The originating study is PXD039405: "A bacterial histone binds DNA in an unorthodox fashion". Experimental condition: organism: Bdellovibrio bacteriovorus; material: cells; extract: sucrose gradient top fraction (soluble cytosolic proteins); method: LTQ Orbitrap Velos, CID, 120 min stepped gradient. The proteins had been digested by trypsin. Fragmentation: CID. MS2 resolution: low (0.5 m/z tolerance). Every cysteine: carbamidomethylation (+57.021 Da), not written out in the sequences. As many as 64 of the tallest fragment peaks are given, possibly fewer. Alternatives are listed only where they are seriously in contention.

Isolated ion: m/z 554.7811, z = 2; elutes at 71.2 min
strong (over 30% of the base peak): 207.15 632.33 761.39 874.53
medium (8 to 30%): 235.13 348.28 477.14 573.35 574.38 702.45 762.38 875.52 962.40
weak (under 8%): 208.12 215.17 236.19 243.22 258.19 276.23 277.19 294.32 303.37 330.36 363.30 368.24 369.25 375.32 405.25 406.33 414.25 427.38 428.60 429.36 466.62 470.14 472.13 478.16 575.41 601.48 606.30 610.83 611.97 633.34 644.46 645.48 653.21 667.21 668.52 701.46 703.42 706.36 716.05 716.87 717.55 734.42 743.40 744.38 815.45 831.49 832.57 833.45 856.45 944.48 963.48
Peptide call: SFIEEQVEK
Est. probability: 99%
Molecular formula: C49H77N11O18 | Theoretical neutral mass: 1107.5448 Da | Mass error: +2.6 ppm | Backbone bonds with an ion: 7 of 8 | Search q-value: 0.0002 | Source protein: Phosphate import ATP-binding protein PstB (pstB, Q6MMH0) | Measured neutral mass: 1107.548 Da
Ions assigned: 276.23 y2, 375.32 y3, 632.33 y5, 761.39 y6, 874.53 y7, 235.13 b2, 348.28 b3, 477.14 b4, 606.30 b5, 734.42 b6, 833.45 b7, 962.40 b8, 258.19 y2-H2O, 743.40 y6-H2O, 856.45 y7-H2O, 815.45 b7-H2O, 944.48 b8-H2O, 207.15 a2, 706.36 a6, 478.16 b4 isotope, 633.34 y5 isotope, 762.38 y6 isotope, 875.52 y7 isotope, 963.48 b8 isotope